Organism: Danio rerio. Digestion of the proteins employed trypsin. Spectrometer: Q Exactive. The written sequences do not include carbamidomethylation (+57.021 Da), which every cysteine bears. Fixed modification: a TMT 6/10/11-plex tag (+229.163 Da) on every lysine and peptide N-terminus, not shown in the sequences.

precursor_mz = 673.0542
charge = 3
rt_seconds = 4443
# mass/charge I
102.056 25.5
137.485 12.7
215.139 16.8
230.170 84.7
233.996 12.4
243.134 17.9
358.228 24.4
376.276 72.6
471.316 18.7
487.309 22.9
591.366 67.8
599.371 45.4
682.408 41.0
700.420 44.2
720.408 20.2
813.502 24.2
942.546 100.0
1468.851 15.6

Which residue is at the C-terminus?
Lysine, written K.

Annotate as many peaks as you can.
[(376.276, "y1 +K"), (591.366, "y3 +SQ"), (720.408, "y4 +E"), (358.228, "b1 +Q"), (471.316, "b2 +I"), (599.371, "b3 +Q"), (700.420, "b4 +T"), (813.502, "b5 +L"), (942.546, "b6 +E"), (487.309, "y2-NH3"), (682.408, "b4-H2O"), (215.139, "int(TL)"), (243.134, "int(LE)"), (102.056, "imm. E"), (230.170, "tag ion")]

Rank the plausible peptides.
QIQTLEIELESQK
Posterior probability: 0.99
Lower-ranked matches: n/a

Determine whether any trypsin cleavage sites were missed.
No missed cleavages.

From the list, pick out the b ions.
b1, b2, b3, b4, b5 and b6.

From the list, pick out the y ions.
y1, y3 and y4.

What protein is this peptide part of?
Keratin, type I cytoskeletal 18 (krt18, Q7ZTS4), residues 306 to 318 (shared; other genes: 1).